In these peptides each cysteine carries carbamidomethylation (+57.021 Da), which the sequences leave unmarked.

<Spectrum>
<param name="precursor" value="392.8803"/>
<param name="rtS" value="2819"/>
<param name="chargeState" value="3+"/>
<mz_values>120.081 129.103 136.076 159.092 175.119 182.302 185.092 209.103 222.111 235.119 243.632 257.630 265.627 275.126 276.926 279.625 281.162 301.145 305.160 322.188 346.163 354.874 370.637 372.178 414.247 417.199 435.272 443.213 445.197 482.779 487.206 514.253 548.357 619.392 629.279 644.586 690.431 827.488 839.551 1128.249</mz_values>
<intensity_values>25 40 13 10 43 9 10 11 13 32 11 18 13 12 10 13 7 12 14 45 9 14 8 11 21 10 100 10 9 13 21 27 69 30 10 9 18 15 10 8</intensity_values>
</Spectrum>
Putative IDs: {"DPHHAAILFR": "99%"}
Calculated mass: 1175.6200 Da | Cleavages seen: 8 of 9 | Organism: Trichoplusia ni | Neutral mass: 1175.619 Da | Order not shown by the fragments: D1-P2
Assignments: 120.081 [F immonium], 175.119 [y1], 185.092 [a2], 209.103 [int(HA)], 235.119 [int(PH)], 275.126 [int(HH)], 279.625 [b5^2], 305.160 [y2-NH3], 322.188 [y2], 346.163 [int(HHA)], 372.178 [int(PHH)], 414.247 [y7^2], 417.199 [int(HHAA)], 435.272 [y3], 443.213 [int(PHHA)], 482.779 [y8^2], 487.206 [b4], 514.253 [int(PHHAA)], 548.357 [y4], 619.392 [y5], 629.279 [b6], 690.431 [y6], 827.488 [y7]

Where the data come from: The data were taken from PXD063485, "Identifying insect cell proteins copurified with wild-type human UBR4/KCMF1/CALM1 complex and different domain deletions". Origin (species): Trichoplusia ni. Conditions of this sample: strain: High Five cells; material: purified recombinant human UBR4/KCMF1/CALM1 complex with copurified insect proteins; extract: HisTrap affinity and size-exclusion purification. The proteins had been digested by Asp-N. Instrument and fragmentation method: Orbitrap Exploris 480, HCD.